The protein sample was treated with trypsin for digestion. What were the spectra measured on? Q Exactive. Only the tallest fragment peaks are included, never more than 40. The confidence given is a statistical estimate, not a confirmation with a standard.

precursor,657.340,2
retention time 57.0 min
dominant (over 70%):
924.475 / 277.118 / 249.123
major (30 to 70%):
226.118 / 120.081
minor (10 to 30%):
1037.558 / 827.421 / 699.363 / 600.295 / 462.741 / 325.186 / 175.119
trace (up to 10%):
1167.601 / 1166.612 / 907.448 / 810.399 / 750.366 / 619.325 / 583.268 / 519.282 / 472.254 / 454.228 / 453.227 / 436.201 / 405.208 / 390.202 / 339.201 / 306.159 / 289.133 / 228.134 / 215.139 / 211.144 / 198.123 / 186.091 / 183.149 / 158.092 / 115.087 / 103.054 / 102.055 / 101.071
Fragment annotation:
y1	175.119
y2	306.159
y3	453.227
y4	600.295
y5	699.363
y6	827.421
y7	924.475
y7^2+	462.741
y8	1037.558
y8^2+	519.282
b2	277.118
b3	390.202
y1-NH3	158.092
y2-NH3	289.133
y3-NH3	436.201
y4-NH3	583.268
y6-NH3	810.399
y7-NH3	907.448
y7-NH3^2+	454.228
a2	249.123
internal LP-CO	183.149
internal PQ-CO	198.123
internal LP	211.144
internal PQ	226.118
internal QV	228.134
internal PQV	325.186
internal LPQ	339.201
internal PQVF	472.254
internal PQVFF	619.325
internal PQVFFM	750.366
immonium Q	101.071
immonium E	102.055
immonium F	120.081
Suggested sequence: FELPQVFFMR
How sure: very high
Close rivals: nothing close
Modified residues: none
Explained intensity: 96%
Backbone bonds with an ion: 8 of 9